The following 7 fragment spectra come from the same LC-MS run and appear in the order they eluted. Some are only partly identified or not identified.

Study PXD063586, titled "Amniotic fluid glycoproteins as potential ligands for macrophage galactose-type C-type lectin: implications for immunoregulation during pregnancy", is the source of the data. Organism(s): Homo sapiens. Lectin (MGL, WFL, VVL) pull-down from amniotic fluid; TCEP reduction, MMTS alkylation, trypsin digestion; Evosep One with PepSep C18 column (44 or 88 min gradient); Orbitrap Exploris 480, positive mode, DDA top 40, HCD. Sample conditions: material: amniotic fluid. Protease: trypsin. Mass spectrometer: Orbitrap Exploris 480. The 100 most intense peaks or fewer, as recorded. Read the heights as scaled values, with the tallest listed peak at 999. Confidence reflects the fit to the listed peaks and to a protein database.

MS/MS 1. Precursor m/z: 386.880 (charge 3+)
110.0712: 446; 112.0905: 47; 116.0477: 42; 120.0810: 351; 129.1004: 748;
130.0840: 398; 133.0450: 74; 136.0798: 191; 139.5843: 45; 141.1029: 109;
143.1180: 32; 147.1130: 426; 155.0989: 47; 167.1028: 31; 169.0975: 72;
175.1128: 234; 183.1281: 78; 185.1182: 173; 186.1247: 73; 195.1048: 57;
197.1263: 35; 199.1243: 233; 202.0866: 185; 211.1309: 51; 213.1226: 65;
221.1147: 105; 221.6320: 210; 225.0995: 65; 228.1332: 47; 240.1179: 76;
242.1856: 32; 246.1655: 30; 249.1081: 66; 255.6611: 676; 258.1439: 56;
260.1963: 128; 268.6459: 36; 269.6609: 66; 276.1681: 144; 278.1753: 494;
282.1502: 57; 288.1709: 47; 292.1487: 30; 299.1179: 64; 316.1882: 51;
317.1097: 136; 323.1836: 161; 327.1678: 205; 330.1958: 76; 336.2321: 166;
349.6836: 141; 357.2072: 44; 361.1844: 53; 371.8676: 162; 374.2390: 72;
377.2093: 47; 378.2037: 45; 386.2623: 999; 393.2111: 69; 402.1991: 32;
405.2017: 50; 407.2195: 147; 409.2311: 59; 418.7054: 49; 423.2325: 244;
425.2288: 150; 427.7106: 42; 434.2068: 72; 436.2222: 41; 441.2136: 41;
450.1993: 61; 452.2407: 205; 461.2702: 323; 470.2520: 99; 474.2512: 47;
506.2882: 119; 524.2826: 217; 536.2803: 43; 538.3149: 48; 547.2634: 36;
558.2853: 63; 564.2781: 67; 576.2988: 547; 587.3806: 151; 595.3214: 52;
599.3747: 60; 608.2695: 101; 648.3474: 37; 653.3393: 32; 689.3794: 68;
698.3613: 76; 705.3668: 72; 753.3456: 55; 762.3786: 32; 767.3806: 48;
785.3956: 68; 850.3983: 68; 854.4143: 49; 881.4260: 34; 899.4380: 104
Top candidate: HK(cam)FLDSNIK
Estimated probability: 40%
Also possible: H(cam)KFLDSNIK [25%]; (cam)-HKFLDSNIK [5%]; anything else [30%]
Measured neutral mass: 1157.618 Da
Labelled peaks (top candidate):
576.2988,y_5+
110.0712,immonium H
147.1130,y_1+
130.0840,y_1-NH3+
120.0810,immonium F
461.2702,y_4+
452.2407,b_3-H2O+
323.1836,b_2+
349.6836,b_5++
317.1097,DSN internal
260.1963,y_2+
899.4380,b_7+
470.2520,b_3+
698.3613,b_5+
374.2390,y_3+
785.3956,b_6+
689.3794,y_6+
558.2853,y_5-H2O+
767.3806,b_6-H2O+
441.2136,b_7-H2O++
881.4260,b_7-H2O+
242.1856,y_2-H2O+

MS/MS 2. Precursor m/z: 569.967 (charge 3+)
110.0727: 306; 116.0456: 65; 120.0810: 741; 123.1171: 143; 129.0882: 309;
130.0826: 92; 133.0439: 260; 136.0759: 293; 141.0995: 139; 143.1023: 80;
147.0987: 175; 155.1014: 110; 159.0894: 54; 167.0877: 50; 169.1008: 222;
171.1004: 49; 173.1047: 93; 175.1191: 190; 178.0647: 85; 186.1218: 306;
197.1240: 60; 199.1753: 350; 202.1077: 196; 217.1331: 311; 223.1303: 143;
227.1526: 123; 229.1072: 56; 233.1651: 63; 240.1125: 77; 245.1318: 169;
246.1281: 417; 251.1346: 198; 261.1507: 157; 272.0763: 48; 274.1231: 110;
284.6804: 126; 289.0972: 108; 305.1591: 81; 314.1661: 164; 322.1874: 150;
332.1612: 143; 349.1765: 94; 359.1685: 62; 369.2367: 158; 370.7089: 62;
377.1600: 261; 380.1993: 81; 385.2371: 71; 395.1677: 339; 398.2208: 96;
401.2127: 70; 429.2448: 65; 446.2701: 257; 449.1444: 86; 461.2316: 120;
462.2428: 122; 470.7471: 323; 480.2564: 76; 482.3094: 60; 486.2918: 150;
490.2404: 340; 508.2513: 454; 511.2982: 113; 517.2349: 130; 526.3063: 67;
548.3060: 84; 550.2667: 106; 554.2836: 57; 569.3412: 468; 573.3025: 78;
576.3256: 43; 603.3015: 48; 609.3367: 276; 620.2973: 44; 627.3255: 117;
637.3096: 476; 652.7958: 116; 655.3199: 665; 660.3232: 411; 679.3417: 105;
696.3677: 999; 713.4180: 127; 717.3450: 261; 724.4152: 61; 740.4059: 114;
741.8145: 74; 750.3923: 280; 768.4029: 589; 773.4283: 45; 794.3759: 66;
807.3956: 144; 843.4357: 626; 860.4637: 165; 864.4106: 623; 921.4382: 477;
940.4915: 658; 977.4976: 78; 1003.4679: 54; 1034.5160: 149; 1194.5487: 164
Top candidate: EQHLFLPFSYK(cam)NK
Estimated probability: 70%
Also possible: EQHLFLPFSYKNK(cam) [5%]; anything else [25%]
Measured neutral mass: 1706.879 Da
Labelled peaks (top candidate):
696.3677,y_5+
120.0810,immonium F
655.3199,b_5+
940.4915,y_7+
843.4357,y_6+
768.4029,b_6+
637.3096,b_5-H2O+
508.2513,b_4+
490.2404,b_4-H2O+
395.1677,b_3+
470.7471,y_7++
110.0727,immonium H
136.0759,immonium Y
750.3923,b_6-H2O+
609.3367,y_4+
377.1600,b_3-H2O+
446.2701,y_3+
332.1612,PFS internal
627.3255,a_5+
740.4059,a_6+
679.3417,y_5-NH3+
398.2208,HLF internal
480.2564,a_4+
429.2448,y_3-NH3+

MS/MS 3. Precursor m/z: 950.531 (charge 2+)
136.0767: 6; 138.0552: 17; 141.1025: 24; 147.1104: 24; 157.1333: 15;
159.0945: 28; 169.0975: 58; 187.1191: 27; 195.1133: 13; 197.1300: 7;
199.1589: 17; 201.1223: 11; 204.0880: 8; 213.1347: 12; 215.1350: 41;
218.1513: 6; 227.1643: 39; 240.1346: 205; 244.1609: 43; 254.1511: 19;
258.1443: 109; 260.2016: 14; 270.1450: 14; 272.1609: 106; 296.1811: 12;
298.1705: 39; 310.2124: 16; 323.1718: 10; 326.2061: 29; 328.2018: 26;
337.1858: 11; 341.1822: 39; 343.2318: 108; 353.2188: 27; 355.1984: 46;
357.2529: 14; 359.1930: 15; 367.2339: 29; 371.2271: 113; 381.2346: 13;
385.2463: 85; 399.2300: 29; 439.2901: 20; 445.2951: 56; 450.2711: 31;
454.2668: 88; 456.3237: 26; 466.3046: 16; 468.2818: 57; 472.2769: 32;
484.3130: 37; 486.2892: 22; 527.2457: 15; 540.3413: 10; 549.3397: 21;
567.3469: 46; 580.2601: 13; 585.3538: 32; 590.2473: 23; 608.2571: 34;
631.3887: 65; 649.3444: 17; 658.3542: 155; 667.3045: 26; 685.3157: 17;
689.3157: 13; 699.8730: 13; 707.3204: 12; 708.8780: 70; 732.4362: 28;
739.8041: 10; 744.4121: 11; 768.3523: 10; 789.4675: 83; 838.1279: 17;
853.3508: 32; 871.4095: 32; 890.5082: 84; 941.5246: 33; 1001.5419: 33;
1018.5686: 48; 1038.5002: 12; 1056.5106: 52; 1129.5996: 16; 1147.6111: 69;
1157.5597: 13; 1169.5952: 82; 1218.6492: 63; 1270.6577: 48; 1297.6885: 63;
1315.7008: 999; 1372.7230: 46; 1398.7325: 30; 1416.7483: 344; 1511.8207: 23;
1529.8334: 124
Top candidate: VSALLTPAEQTGTWK(cam)LK
Estimated probability: 70%
Also possible: anything else [30%]
Measured neutral mass: 1899.047 Da
Labelled peaks:
1315.7008,y_11+
1416.7483,y_12+
240.1346,b_3-H2O+
658.3542,y_11++
1529.8334,y_13+
371.2271,b_4+
258.1443,b_3+
343.2318,a_4+
272.1609,SAL internal
385.2463,SALL internal
890.5082,y_7+
789.4675,y_6+
708.8780,y_12++
1147.6111,y_9+
631.3887,y_4+
1297.6885,y_11-H2O+
1218.6492,y_10+
169.0975,b_2-H2O+
1018.5686,y_8+
567.3469,b_6-H2O+
484.3130,b_5+
1001.5419,y_8-NH3+
941.5246,parent-H2O++
1398.7325,y_12-H2O+
732.4362,y_5+
159.0945,immonium W
353.2188,b_4-H2O+
147.1104,y_1+
1511.8207,y_13-H2O+
254.1511,SAL-H2O internal
649.3444,y_11-H2O++
466.3046,b_5-H2O+
1129.5996,y_9-H2O+
527.2457,PAEQT internal
270.1450,TPA internal
699.8730,y_12-H2O++

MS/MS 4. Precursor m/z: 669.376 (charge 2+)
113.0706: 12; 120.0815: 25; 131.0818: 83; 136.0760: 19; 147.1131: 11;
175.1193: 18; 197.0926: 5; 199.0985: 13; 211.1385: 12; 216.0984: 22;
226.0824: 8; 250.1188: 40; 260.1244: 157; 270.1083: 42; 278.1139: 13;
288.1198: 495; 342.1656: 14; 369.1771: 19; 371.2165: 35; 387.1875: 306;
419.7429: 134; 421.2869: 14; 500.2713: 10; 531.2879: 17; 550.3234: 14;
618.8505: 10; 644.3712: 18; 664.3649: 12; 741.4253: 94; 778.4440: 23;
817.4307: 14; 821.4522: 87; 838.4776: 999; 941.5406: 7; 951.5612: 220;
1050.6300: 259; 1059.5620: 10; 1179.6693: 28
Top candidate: (cam)-TEVIPPLIENR
Estimated probability: 70%
Also possible: TE(cam)VIPPLIENR [10%]; anything else [20%]
Measured neutral mass: 1336.737 Da
Labelled peaks (top candidate):
838.4776,y_7+
288.1198,b_2+
387.1875,b_3+
1050.6300,y_9+
951.5612,y_8+
260.1244,a_2+
419.7429,y_7++
741.4253,y_6+
821.4522,y_7-NH3+
131.0818,a_1+
270.1083,b_2-H2O+
371.2165,y_6++
1179.6693,y_10+
369.1771,b_3-H2O+
175.1193,y_1+
644.3712,y_5+
531.2879,y_4+
550.3234,PPLIE internal
664.3649,PPLIEN internal
500.2713,b_4+

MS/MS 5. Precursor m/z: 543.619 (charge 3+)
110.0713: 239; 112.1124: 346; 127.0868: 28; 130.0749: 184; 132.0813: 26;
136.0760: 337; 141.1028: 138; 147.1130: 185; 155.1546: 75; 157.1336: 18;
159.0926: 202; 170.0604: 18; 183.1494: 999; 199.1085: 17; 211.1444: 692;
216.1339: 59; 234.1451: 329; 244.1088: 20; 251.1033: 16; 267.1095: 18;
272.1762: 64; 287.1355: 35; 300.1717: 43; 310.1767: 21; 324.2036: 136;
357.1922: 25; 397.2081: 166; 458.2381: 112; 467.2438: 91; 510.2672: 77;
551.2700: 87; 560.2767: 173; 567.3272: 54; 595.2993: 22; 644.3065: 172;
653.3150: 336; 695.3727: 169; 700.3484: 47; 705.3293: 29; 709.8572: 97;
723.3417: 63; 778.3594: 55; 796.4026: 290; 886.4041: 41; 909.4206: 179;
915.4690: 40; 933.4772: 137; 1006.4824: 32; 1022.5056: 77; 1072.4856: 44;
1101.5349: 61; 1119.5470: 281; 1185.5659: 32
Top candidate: (+26)-LALWGEHTGQLYSK
Estimated probability: 85%
Also possible: anything else [15%]
PTMs: an acetaldehyde adduct on the N-terminus
Share of listed intensity explained: 69%
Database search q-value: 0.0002
Measured neutral mass: 1627.835 Da
Labelled peaks:
183.1494,a_2+
211.1444,b_2+
112.1124,a_1+
136.0760,immonium Y
653.3150,y_11++
234.1451,y_2+
110.0713,immonium H
159.0926,immonium W
147.1130,y_1+
644.3065,y_11-H2O++
695.3727,y_6+
397.2081,y_3+
933.4772,y_8+
458.2381,y_8-H2O++
709.8572,y_12++
467.2438,y_8++
272.1762,LW-CO internal
216.1339,y_2-H2O+
567.3272,b_5+
300.1717,LW internal
915.4690,y_8-H2O+
287.1355,TGQ internal
357.1922,LWG internal
244.1088,WG internal
267.1095,EH internal
199.1085,y_3++
251.1033,YS internal

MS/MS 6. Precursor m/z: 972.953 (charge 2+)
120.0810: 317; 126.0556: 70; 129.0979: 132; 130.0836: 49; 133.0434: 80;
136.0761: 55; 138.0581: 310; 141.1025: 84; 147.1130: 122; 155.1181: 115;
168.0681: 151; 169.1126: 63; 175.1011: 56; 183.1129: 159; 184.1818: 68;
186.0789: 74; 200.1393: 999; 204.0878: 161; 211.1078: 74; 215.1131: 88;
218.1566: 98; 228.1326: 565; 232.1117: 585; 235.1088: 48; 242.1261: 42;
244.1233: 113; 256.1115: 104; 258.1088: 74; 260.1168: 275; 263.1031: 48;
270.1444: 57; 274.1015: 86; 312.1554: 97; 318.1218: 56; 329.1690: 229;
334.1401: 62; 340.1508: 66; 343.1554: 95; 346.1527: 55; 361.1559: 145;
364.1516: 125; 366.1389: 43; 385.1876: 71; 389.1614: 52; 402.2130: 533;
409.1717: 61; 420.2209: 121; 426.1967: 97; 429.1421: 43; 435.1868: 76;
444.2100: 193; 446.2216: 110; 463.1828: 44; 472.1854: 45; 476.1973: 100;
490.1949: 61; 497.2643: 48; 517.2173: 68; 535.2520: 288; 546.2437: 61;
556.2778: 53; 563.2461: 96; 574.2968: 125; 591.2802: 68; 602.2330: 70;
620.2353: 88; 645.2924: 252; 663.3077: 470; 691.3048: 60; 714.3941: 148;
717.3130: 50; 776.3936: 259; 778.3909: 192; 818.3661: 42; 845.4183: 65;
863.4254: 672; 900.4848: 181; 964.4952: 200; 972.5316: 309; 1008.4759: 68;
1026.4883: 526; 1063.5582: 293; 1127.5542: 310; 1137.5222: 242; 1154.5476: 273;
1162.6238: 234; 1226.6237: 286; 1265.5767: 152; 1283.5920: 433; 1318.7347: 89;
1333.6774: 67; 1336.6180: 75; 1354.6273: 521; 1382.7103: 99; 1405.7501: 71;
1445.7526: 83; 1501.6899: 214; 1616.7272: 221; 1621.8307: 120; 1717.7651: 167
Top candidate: NLTDFAEQYSIQDW(ox)AK
Estimated probability: 75%
Also possible: anything else [25%]
Measured neutral mass: 1943.891 Da
Labelled peaks:
200.1393,a_2+
863.4254,y_7+
228.1326,b_2+
402.2130,y_3-H2O+
1026.4883,y_8+
1354.6273,y_11+
663.3077,y_5+
1283.5920,y_10+
120.0810,immonium F
535.2520,y_4+
1154.5476,y_9+
776.3936,y_6+
645.2924,b_6-NH3+
1137.5222,y_9-NH3+
1616.7272,y_13+
1501.6899,y_12+
444.2100,b_4+
1717.7651,y_14+
1265.5767,b_11-NH3+
364.1516,TDF internal
147.1130,y_1+
420.2209,y_3+
426.1967,b_4-H2O+
312.1554,b_3-NH3+
435.1868,TDFA internal
1336.6180,y_11-H2O+
258.1088,EQ internal
211.1078,b_2-NH3+
1008.4759,y_8-H2O+
591.2802,b_5+
845.4183,y_7-H2O+
334.1401,DFA internal
136.0761,immonium Y
235.1088,DF-CO internal
263.1031,DF internal
463.1828,DFAE internal

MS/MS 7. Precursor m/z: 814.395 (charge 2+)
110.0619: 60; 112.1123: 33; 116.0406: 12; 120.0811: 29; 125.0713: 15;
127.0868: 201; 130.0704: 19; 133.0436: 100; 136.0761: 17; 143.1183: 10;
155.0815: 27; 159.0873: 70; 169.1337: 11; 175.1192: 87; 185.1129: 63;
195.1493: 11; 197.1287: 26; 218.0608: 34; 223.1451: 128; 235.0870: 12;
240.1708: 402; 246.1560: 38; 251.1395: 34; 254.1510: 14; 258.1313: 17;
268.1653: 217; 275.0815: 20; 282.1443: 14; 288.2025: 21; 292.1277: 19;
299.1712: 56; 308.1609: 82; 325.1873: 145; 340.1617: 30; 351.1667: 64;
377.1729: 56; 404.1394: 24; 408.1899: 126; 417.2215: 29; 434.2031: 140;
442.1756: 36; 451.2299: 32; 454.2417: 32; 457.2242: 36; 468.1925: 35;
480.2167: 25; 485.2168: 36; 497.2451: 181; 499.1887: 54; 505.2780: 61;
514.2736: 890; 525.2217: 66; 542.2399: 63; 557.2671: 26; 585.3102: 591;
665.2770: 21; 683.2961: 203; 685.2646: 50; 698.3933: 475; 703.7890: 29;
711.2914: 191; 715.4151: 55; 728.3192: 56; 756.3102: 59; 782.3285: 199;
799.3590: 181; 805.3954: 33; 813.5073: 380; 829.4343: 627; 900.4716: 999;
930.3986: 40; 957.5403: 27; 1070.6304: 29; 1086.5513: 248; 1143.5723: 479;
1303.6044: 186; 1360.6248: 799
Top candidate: (+26)-QLGC(cam)GWAMLAPGNAR
Estimated probability: 85%
Also possible: anything else [15%]
PTMs: an acetaldehyde adduct on the N-terminus and carbamidomethylation on C4
Share of listed intensity explained: 78%
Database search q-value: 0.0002
Measured neutral mass: 1626.775 Da
Labelled peaks:
900.4716,y_9+
514.2736,y_5+
1360.6248,y_13+
829.4343,y_8+
585.3102,y_6+
1143.5723,y_11+
698.3933,y_7+
240.1708,a_2+
1086.5513,y_10+
268.1653,b_2+
127.0868,a_1+
782.3285,b_7-NH3+
711.2914,b_6-NH3+
1303.6044,y_12+
497.2451,y_5-NH3+
799.3590,b_7+
325.1873,b_3+
133.0436,immonium C(cam)
175.1192,y_1+
308.1609,b_3-NH3+
542.2399,b_5+
728.3192,b_6+
930.3986,b_8+
246.1560,y_2+
457.2242,a_4+
485.2168,b_4+
468.1925,b_4-NH3+
218.0608,GC(cam) internal
251.1395,b_2-NH3+
805.3954,parent-H2O++
340.1617,APGN internal
417.2215,y_4+
155.0815,b_1+
404.1394,C(cam)GW internal
275.0815,GC(cam)G internal